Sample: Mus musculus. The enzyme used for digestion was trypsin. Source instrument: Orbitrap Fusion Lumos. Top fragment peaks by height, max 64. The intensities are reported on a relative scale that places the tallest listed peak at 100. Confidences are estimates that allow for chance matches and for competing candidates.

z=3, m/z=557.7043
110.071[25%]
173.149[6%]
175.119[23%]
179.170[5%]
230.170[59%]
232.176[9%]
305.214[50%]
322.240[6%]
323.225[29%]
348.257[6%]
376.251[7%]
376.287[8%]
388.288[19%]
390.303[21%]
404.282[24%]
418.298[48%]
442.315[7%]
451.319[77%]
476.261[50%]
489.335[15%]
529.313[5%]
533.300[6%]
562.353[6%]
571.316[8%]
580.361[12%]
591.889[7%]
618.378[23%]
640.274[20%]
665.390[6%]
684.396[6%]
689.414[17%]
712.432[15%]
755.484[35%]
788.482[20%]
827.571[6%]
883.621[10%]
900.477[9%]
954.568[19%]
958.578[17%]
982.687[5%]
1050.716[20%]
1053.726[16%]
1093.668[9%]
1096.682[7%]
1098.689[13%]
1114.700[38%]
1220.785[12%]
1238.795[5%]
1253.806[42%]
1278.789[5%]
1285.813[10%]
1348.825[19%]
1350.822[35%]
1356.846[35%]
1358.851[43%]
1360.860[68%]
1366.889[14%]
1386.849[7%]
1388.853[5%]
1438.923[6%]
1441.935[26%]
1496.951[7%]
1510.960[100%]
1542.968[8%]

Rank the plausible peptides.
- (tmtpro)-IAEAVK(tmtpro)K(tmtpro): 99%

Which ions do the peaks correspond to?
305.214 [intact tag]; 390.303 [a1]; 418.298 [b1]; 442.315 [y2^2]; 451.319 [y1]; 489.335 [b2]; 591.889 [y5^2]; 618.378 [b3]; 689.414 [b4]; 788.482 [b5]; 883.621 [y2]; 982.687 [y3]; 1053.726 [y4]; 1220.785 [b6]; 1253.806 [y6]

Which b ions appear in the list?
b1, b2, b3, b4, b5 and b6.

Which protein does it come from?
Alpha-1-antitrypsin 1-1 (Serpina1a, P07758), residues 187 to 193; number of other genes with the same peptide: 2.

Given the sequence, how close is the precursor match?
m/z calculated: 557.7044. Resulting error: -0.1 ppm.